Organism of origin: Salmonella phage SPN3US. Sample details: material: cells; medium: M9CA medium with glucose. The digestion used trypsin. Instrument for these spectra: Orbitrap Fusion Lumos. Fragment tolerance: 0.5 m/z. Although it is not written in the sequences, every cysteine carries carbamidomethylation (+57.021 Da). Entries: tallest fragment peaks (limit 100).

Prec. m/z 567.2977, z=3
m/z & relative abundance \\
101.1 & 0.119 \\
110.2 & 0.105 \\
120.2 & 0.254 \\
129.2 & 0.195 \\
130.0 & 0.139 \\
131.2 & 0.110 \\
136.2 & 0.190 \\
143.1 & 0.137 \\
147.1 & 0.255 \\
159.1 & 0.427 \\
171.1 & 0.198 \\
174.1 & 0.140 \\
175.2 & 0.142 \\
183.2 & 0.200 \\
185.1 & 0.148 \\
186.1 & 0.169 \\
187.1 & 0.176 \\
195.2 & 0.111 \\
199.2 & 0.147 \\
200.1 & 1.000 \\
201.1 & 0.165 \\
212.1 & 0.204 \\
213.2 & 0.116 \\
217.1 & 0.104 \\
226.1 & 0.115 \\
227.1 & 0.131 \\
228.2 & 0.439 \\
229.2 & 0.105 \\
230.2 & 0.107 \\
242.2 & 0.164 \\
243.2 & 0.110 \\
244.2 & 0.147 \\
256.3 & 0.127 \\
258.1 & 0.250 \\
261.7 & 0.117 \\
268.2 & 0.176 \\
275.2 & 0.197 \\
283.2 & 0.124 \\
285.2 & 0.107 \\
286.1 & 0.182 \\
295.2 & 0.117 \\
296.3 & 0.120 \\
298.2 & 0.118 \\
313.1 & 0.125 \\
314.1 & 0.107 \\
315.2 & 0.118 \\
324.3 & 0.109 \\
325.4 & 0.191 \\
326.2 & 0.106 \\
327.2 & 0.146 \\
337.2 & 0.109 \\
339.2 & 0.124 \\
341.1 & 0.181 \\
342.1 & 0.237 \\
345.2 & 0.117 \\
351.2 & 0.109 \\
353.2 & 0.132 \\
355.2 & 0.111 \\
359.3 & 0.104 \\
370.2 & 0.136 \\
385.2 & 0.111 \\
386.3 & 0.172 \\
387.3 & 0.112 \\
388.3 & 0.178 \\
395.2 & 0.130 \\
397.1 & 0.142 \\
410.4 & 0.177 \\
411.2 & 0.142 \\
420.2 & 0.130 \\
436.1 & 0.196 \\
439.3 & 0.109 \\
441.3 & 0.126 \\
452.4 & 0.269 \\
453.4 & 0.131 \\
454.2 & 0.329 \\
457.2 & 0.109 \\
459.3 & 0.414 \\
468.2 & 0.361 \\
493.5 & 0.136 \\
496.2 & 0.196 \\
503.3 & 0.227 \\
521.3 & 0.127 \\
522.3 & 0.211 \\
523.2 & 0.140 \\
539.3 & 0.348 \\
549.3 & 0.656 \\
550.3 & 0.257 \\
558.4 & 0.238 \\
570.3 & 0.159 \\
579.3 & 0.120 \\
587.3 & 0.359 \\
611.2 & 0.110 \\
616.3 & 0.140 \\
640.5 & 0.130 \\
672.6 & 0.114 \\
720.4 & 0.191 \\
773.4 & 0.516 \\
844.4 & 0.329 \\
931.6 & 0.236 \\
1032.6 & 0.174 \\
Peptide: NINPTQTSAWQALQK [99%]
Modifications: none
Calculated monoisotopic mass: 1698.8689 Da
Mass error: +1.4 ppm
Matched intensity: 28%
Measured neutral mass: 1698.871 Da
Order not shown by the fragments: N1-I2, T5-Q6
What each peak is:
147.1 → y1+ +K
275.2 → y2+ +Q
388.3 → y3+ +L
459.3 → y4+ +A
587.3 → y5+ +Q
773.4 → y6+ +W
844.4 → y7+ +A
931.6 → y8+ +S
1032.6 → y9+ +T
228.2 → b2+ +NI
342.1 → b3+ +N
439.3 → b4+ +P
385.2 → b7++ +TQT
522.3 → b5-H2O+
200.1 → a2+
159.1 → imm W